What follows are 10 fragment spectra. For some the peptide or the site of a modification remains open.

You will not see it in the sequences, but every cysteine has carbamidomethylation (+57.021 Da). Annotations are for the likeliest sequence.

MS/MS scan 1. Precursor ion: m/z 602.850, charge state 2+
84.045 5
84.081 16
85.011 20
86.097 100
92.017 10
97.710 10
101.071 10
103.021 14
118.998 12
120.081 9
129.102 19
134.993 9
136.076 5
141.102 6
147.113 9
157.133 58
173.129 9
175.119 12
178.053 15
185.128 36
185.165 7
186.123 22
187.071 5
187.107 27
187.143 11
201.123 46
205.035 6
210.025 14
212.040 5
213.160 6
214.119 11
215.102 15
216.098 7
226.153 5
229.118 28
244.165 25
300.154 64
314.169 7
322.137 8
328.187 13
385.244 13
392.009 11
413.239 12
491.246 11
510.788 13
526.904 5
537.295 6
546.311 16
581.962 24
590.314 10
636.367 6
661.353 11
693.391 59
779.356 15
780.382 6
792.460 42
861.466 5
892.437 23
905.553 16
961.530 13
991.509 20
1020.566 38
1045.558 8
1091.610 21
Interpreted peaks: no assignments
ID: no reliable match
Neutral mass: 1203.685 Da

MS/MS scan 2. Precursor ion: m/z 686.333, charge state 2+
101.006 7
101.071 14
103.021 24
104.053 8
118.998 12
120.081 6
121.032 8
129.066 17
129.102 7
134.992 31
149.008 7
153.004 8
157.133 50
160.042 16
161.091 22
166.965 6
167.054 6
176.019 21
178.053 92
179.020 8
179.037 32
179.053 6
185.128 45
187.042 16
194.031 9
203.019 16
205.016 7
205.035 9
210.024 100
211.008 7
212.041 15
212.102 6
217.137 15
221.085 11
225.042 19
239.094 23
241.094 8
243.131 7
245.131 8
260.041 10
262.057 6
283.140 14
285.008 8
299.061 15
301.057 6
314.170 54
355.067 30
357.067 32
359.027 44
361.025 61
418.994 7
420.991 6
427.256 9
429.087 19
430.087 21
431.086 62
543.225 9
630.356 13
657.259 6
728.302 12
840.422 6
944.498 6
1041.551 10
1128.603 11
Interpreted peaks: 104.053 is imm(M) | 157.133 is a2 | 161.091 is y2 | 185.128 is b2 | 314.170 is b3 | 427.256 is b4 | 840.422 is b8
ID: AIELPNAMENAGAA [0.60]
Neutral mass: 1370.651 Da

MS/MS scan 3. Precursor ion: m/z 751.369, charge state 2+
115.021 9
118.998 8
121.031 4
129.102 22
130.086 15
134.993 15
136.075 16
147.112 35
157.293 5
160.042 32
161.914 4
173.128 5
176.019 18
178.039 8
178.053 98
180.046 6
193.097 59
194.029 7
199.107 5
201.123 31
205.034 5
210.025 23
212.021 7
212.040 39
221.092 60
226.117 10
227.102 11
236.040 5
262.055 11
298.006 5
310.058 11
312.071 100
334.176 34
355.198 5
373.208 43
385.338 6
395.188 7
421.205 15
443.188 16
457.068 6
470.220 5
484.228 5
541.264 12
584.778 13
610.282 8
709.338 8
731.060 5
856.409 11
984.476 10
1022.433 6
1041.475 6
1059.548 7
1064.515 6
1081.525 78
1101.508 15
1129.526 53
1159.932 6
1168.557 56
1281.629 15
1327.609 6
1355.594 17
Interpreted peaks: 129.102 is y1-18 | 130.086 is y1-17 | 136.075 is imm(Y) | 147.112 is y1 | 193.097 is a2 | 221.092 is b2 | 334.176 is b3 | 395.188 is y3 | 421.205 is b4 | 484.228 is y8-17^2 | 541.264 is y9^2 | 584.778 is y10^2 | 610.282 is y5 | 709.338 is y6 | 856.409 is y7 | 984.476 is y8 | 1064.515 is y9-17 | 1081.525 is y9 | 1168.557 is y10 | 1281.629 is y11 | 1355.594 is b12
ID: GYISPQFVTNPEK, carrying a sodium ion in place of a proton (+21.982 Da) at an undetermined site [0.90]
Neutral mass: 1500.723 Da

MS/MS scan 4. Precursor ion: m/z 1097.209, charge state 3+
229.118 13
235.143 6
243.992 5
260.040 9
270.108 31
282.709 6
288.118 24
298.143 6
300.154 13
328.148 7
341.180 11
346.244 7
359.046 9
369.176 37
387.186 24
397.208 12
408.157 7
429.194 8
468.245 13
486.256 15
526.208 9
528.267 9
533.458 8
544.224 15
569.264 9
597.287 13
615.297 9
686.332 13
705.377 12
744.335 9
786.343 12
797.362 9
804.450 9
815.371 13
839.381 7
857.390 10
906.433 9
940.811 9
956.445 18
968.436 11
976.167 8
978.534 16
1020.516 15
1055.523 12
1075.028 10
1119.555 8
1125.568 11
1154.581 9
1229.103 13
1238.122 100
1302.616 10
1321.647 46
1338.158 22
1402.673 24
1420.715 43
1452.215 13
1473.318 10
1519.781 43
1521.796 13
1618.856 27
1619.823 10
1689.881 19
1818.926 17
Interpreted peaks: 229.118 is int VE | 270.108 is b3-18 | 288.118 is b3 | 300.154 is int VEA | 328.148 is int PET | 346.244 is y3 | 369.176 is b4-18 | 387.186 is b4 | 429.194 is int VEAE | 468.245 is b5-18 | 486.256 is b5 | 544.224 is int PETTD | 597.287 is b6-18 | 615.297 is b6 | 686.332 is b7 | 705.377 is y6 | 797.362 is b8-18 | 804.450 is y7 | 815.371 is b8 | 1020.516 is y9 | 1229.103 is y23-18^2 | 1238.122 is y23^2 | 1321.647 is y12 | 1338.158 is y25^2 | 1402.673 is y26^2 | 1420.715 is y13 | 1452.215 is y27^2 | 1519.781 is y14 | 1618.856 is y15 | 1689.881 is y16 | 1818.926 is y17
ID: AESVVEAEPETTDIEAVVVSDVSEVTEEKAK [0.99]
Molecular formula: C139H229N33O58 | Monoisotopic mass: 3288.5984 Da | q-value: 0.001 | Neutral mass: 3288.605 Da | Residues whose order the peaks leave open: A1-S3, P9-I14, S20-V22, S23-E24, T26-E28, K29-K31

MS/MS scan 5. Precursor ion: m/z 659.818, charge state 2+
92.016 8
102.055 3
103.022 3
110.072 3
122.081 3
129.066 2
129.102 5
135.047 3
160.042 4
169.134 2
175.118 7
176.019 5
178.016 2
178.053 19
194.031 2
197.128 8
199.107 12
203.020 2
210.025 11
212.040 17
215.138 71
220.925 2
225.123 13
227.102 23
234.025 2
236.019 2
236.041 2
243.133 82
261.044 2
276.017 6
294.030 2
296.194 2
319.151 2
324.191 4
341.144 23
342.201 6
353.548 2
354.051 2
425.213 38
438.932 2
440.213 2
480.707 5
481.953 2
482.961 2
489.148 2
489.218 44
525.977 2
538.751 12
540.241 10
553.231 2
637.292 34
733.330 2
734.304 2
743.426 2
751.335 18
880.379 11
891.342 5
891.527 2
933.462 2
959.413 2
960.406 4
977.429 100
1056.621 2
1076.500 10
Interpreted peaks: 102.055 is a1 | 169.134 is int VP-28 | 175.118 is y1 | 197.128 is int VP | 199.107 is int PE-28 | 215.138 is a2 | 225.123 is b2-18 | 227.102 is int PE | 243.133 is b2 | 319.151 is y5^2 | 324.191 is b3-18 | 341.144 is int PEN | 342.201 is b3 | 425.213 is y3 | 440.213 is int VPEN | 480.707 is y8-17^2 | 489.218 is y8^2 | 538.751 is y9^2 | 540.241 is y4 | 637.292 is y5 | 733.330 is y6-18 | 734.304 is y6-17 | 751.335 is y6 | 880.379 is y7 | 959.413 is y8-18 | 960.406 is y8-17 | 977.429 is y8 | 1076.500 is y9
ID: EIVPENPN(+0.98)SYR [0.99]
Molecular formula: C57H87N15O21 | Monoisotopic mass: 1317.6201 Da | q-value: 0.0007 | Neutral mass: 1317.621 Da | Residues whose order the peaks leave open: E1-I2, S9-Y10

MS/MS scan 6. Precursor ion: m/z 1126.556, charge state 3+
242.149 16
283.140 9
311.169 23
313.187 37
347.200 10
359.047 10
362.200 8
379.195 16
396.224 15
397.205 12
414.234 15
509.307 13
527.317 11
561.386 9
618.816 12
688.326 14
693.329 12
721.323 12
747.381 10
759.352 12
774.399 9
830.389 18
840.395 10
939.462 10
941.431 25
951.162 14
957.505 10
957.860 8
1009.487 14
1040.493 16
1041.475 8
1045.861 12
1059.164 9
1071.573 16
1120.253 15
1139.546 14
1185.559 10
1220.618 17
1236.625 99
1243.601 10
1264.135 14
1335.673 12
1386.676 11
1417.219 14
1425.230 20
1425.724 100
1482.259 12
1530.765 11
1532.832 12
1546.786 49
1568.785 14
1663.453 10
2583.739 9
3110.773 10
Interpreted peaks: 283.140 is int PNA | 311.169 is int PNV | 313.187 is b3 | 362.200 is y3 | 618.816 is y11^2 | 693.329 is y6 | 840.395 is y7 | 941.431 is y8 | 1009.487 is b10 | 1040.493 is y9 | 1139.546 is b11-17 | 1236.625 is y11 | 1335.673 is y12 | 1530.765 is b14 | 1546.786 is y14
ID: VVNIDDPNAAFFVQQGN(+0.98)PNVPVVTFAMENTK as its M+1 isotope [0.50] or VVNIDDPNAAFFVQQ(+0.98)GNPNVPVVTFAMENTK as its M+1 isotope [0.20] or VVNIDDPNAAFFVQ(+0.98)QGNPNVPVVTFAMENTK as its M+1 isotope [0.10]
Neutral mass: 3376.646 Da (M+1 peak)

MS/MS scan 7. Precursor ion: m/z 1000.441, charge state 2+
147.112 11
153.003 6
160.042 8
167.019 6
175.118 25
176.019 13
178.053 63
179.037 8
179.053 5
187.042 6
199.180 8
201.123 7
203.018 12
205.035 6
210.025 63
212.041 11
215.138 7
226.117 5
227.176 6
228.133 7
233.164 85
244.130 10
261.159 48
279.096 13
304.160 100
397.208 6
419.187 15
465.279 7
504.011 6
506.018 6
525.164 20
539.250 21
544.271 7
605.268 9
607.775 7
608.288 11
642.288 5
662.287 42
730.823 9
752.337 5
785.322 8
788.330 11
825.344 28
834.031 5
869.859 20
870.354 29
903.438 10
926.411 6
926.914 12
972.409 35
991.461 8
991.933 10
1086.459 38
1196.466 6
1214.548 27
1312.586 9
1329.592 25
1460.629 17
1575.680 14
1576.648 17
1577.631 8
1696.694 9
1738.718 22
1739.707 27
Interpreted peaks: 175.118 is y1 | 233.164 is a2 | 244.130 is int DK | 261.159 is b2 | 279.096 is int YD | 304.160 is y2 | 419.187 is y3 | 525.164 is int YDMD | 539.250 is b4 | 605.268 is y4 | 607.775 is y9^2 | 662.287 is y5 | 730.823 is y11^2 | 785.322 is b6 | 788.330 is y12^2 | 825.344 is y6 | 869.859 is y13^2 | 870.354 is y13^2 iso1 | 926.411 is y14^2 | 926.914 is y14^2 iso1 | 972.409 is y7 | 1086.459 is y8 | 1214.548 is y9 | 1329.592 is y10 | 1460.629 is y11 | 1575.680 is y12 | 1738.718 is y13 | 1739.707 is y13 iso1
ID: FIYDMDKNFYGWDER as its M+1 isotope [0.99]
Molecular formula: C93H123N21O27S | Monoisotopic mass: 1997.8618 Da | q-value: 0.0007 | Neutral mass: 1998.867 Da (M+1 peak) | Residues whose order the peaks leave open: none

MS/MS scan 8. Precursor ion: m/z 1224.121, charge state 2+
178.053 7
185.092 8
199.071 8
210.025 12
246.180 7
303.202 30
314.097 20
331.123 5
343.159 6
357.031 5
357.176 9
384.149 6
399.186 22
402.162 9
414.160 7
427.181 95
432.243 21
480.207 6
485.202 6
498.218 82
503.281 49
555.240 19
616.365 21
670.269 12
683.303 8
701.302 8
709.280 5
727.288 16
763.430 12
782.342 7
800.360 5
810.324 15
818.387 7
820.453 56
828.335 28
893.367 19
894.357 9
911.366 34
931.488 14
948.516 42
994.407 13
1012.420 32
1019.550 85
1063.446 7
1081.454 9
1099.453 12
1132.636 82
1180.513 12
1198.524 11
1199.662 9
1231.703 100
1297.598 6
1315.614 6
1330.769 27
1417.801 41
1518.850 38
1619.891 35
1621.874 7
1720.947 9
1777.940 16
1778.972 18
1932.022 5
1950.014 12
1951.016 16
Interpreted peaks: 199.071 is b2 | 246.180 is y2 | 303.202 is y3 | 314.097 is b3 | 331.123 is int GDGT | 357.176 is int DLAG | 399.186 is a4 | 427.181 is b4 | 432.243 is y4 | 480.207 is b5-18 | 498.218 is b5 | 503.281 is y5 | 555.240 is b6 | 616.365 is y6 | 670.269 is b7 | 709.280 is b8-18 | 727.288 is b8 | 763.430 is y7 | 810.324 is b9-18 | 820.453 is y8 | 828.335 is b9 | 911.366 is b10-18 | 931.488 is y9-17 | 948.516 is y9 | 1012.420 is b11-18 | 1019.550 is y10 | 1099.453 is b12-18 | 1132.636 is y11 | 1198.524 is b13-18 | 1231.703 is y12 | 1297.598 is b14-18 | 1330.769 is y13 | 1417.801 is y14 | 1518.850 is y15 | 1619.891 is y16 | 1720.947 is y17 | 1950.014 is y20 | 1951.016 is y20 iso1
ID: TN(-17.03)DLAGDGTTTSVVLAQGFIAEGVK [0.70]
Neutral mass: 2446.227 Da

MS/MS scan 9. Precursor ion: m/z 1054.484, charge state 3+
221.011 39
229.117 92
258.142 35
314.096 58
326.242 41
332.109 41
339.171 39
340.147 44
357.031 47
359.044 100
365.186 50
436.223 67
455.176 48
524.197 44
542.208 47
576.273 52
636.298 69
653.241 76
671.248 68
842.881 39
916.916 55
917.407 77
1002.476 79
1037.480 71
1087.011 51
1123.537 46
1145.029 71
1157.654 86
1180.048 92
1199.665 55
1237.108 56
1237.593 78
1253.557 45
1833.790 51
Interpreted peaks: 229.117 is b2 | 258.142 is int AVS | 314.096 is int EDS-18 | 332.109 is int EDS | 340.147 is b3-18 | 365.186 is y3 | 436.223 is y4 | 455.176 is b4-18 | 542.208 is b5-18 | 636.298 is y6 | 671.248 is b6-18 | 916.916 is y18^2 | 1037.480 is y21^2 | 1087.011 is y22^2 | 1123.537 is y11 | 1180.048 is y24^2
ID: EVEDSELADVAAVSAGNNHEVGSMIAEAMSK as its M+1 isotope [0.65] or EVEDSELADVAAVSAGNN(+0.98)HEVGSMIAEAMSK [0.10] or EVEDSELADVAAVSAGN(+0.98)NHEVGSMIAEAMSK [0.10]
Neutral mass: 3160.430 Da (M+1 peak)

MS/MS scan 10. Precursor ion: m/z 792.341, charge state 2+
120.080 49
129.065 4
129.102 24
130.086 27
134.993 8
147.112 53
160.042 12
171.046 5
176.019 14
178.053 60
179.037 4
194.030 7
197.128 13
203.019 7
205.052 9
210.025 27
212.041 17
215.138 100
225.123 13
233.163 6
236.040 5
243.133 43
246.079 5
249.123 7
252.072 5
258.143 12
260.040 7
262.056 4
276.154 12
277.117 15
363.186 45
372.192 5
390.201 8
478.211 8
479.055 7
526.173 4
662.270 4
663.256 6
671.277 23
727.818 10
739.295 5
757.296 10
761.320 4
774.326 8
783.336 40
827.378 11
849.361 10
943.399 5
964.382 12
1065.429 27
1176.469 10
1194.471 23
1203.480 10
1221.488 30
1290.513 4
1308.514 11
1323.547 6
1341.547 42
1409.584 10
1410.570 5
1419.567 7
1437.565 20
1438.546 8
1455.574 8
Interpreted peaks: 120.080 is imm(F) | 129.102 is y1-18 | 130.086 is y1-17 | 147.112 is y1 | 215.138 is a2 | 225.123 is b2-18 | 243.133 is b2 | 249.123 is int FE-28 | 258.143 is y2-18 | 276.154 is y2 | 277.117 is int FE | 363.186 is y3 | 372.192 is b3-18 | 390.201 is b3 | 478.211 is y4 | 662.270 is y11-18^2 | 671.277 is y11^2 | 727.818 is y12^2 | 739.295 is b6-18 | 757.296 is b6 | 783.336 is parent-18^2 | 827.378 is y7 | 943.399 is b8 | 964.382 is y8 | 1065.429 is y9 | 1176.469 is y10-18 | 1194.471 is y10 | 1203.480 is b10-18 | 1221.488 is b10 | 1290.513 is b11-18 | 1308.514 is b11 | 1341.547 is y11 | 1437.565 is b12
ID: ELFETDSVYDSEK, carrying a sodium ion in place of a proton (+21.982 Da) at an undetermined site [0.90]
Neutral mass: 1582.667 Da

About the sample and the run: The sample originates from Arabidopsis thaliana. Digestion was done with trypsin. Measured on Q Exactive.